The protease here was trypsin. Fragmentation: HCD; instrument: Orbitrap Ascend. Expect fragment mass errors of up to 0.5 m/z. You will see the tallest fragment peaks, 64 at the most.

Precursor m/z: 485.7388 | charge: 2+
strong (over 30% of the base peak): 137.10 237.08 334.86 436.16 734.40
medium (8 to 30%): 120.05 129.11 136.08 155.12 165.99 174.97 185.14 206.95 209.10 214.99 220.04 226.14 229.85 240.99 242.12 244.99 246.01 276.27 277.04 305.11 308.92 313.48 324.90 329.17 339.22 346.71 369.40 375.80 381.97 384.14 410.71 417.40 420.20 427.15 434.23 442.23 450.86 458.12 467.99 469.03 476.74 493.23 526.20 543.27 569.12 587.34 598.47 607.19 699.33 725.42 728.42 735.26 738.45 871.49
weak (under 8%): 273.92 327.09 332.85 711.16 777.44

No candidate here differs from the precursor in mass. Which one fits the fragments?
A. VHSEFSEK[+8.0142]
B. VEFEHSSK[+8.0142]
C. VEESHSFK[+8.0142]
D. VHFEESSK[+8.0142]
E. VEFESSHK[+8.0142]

D; VHFEESSK[+8.0142].

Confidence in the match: 0.99
Marked peaks: 155.12 -> y1; 242.12 -> y2; 329.17 -> y3; 458.12 -> y4; 229.85 -> y4²⁺; 587.34 -> y5; 734.40 -> y6; 871.49 -> y7; 436.16 -> y7²⁺; 237.08 -> b2; 384.14 -> b3; 137.10 -> y1-H2O; 711.16 -> b6-H2O; 209.10 -> a2; 476.74 -> parent-H2O²⁺; 120.05 -> imm. F; 735.26 -> y6 13C